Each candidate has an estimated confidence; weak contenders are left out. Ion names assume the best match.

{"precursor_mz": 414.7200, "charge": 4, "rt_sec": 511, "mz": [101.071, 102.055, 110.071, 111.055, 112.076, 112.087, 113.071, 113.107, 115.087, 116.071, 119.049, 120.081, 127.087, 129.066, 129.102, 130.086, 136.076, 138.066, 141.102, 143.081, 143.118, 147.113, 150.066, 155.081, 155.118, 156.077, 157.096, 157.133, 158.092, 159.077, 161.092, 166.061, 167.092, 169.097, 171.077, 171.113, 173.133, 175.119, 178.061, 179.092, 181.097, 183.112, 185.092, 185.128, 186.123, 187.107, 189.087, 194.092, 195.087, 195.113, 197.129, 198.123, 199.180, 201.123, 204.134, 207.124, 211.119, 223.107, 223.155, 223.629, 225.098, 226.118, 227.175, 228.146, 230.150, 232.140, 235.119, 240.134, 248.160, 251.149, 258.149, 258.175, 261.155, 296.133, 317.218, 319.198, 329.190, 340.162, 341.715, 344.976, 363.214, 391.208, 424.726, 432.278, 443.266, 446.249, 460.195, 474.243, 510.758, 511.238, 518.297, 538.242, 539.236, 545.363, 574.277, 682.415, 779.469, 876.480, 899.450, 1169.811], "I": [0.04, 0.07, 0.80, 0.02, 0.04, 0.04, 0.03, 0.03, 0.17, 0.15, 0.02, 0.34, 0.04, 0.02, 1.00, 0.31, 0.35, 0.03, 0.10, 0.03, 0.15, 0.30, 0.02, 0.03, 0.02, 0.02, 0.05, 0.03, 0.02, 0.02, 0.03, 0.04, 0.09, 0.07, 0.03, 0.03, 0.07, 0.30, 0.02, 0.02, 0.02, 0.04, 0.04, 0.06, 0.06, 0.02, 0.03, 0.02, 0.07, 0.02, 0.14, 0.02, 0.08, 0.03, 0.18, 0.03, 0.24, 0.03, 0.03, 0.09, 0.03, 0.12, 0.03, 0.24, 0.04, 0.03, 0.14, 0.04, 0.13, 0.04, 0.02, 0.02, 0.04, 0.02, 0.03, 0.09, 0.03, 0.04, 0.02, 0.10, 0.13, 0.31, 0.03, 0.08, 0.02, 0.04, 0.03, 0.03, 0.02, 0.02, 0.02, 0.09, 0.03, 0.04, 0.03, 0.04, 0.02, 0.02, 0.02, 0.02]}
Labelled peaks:
y_1	147.113
y_2	248.160
y_3	319.198
y_4	432.278
y_5	545.363
y_6	682.415
y_6²⁺	341.715
y_7	779.469
b_2	228.146
b_3	391.208
b_4	538.242
y_1-H2O	129.102
y_1-NH3	130.086
y_2-H2O	230.150
y_2-NH3²⁺	116.071
y_8-NH3	876.480
b_2-NH3	211.119
b_4-CH4SO	474.243
a_3	363.214
internal PQN	340.162
Imm-Q	101.071
Imm-H	110.071
Imm-R-NH3	112.087
Imm-Y	136.076
Peptide candidates:
1. ARYM[Oxidation]PQNPHIIATK, fairly high, 90%
Molecular formula: C73H118N22O20S; Calculated monoisotopic mass: 1654.8613 Da; Precursor mass error: -6.3 ppm; Explained intensity: 53%; Bond coverage: 10 of 13; Source protein: Histone-binding protein RBBP7 (RBBP7, Q16576); Taxon: Homo sapiens; Observed mass: 1654.851 Da; Residues the ladder does not order: A1-R2, P5-N7

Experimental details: Taxonomy: Homo sapiens. Conditions of this sample: strain: HUVEC (primary human umbilical vein endothelial cells); material: endothelial cells; extract: cytoplasmic protein fraction; treatment: untreated control; method: Q Exactive, data-dependent acquisition, label-free. The enzyme used for digestion was trypsin. MS/MS fragmentation: HCD.